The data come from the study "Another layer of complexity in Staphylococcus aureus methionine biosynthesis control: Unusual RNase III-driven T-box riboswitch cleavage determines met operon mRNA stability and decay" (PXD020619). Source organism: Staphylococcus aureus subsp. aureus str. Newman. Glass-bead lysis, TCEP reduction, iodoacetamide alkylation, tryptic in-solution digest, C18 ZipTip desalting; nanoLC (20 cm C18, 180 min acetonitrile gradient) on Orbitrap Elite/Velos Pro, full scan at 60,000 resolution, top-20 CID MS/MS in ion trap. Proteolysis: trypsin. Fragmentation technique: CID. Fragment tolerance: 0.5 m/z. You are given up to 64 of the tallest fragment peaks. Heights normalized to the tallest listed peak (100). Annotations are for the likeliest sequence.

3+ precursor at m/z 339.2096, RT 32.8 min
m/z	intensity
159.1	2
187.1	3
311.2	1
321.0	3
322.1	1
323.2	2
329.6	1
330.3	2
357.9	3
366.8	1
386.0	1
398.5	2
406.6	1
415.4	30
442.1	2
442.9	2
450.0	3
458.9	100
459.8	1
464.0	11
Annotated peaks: [(357.9, "y6²⁺"), (415.4, "y7²⁺"), (458.9, "y8²⁺"), (187.1, "b2")]
Best candidate: VSDKINVIK
Certainty: very strong
Next best: none
Cleavages seen: 3 of 8 | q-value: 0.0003 | From protein: Phosphoglycerate kinase (pgk, A6QF82) | Location: 203-211 | Species: Staphylococcus aureus | Order not fixed by the main ion series: K4-K9